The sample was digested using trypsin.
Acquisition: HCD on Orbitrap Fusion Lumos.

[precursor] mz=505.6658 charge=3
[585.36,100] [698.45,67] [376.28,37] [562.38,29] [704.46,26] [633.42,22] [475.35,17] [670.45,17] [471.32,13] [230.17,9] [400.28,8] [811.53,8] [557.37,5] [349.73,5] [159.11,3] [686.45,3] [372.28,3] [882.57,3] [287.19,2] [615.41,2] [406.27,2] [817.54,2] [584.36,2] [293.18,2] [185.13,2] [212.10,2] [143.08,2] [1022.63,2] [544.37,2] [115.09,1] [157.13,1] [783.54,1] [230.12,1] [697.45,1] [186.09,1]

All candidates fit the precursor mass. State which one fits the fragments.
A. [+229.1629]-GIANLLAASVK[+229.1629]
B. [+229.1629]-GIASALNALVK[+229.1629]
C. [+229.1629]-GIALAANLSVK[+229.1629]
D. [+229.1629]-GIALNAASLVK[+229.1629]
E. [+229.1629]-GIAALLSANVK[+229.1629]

It's A: [+229.1629]-GIANLLAASVK[+229.1629]. For the b and y ions, the match counts are 13 for A, 5 for B, 6 for C, 7 for D and 5 for E.

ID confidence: very strong
Peak assignments: 115.09 [internal-AA-CO], 143.08 [internal-AA], 157.13 [internal-IA-CO], 185.13 [internal-IA], 186.09 [internal-AN], 212.10 [internal-AAS-H2O], 230.12 [internal-AAS], 230.17 [whole tag], 287.19 [b1], 372.28 [a2], 376.28 [y1], 400.28 [b2], 471.32 [b3], 475.35 [y2], 544.37 [y3-H2O], 557.37 [a4], 562.38 [y3], 585.36 [b4], 615.41 [y4-H2O], 633.42 [y4], 670.45 [a5], 686.45 [y5-H2O], 698.45 [b5], 704.46 [y5], 783.54 [a6], 811.53 [b6], 817.54 [y6], 882.57 [b7], 1022.63 [b9-H2O]